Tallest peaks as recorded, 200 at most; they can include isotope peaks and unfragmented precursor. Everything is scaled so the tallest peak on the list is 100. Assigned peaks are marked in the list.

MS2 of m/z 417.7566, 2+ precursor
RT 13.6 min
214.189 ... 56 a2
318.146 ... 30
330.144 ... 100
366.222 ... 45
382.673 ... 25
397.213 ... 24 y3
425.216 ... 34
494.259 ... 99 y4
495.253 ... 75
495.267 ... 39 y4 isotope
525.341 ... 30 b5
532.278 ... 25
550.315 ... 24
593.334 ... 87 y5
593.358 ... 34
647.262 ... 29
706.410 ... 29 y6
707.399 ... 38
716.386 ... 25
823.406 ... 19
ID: KIVPSYK
Probability: 0.99
Modifications: none
Theoretical neutral mass: 833.5011 Da
Error: -2.9 ppm
Matched intensity: 42%
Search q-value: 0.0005
Measured neutral mass: 833.499 Da
Residues the ladder does not order: Y6-K7

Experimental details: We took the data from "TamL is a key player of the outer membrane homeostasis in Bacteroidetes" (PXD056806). This sample is of Flavobacterium johnsoniae origin. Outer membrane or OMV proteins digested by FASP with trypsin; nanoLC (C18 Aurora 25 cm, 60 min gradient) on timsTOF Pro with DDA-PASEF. Experimental condition: medium: CYE medium. Protein digestion was performed with trypsin. The data come from timsTOF Pro.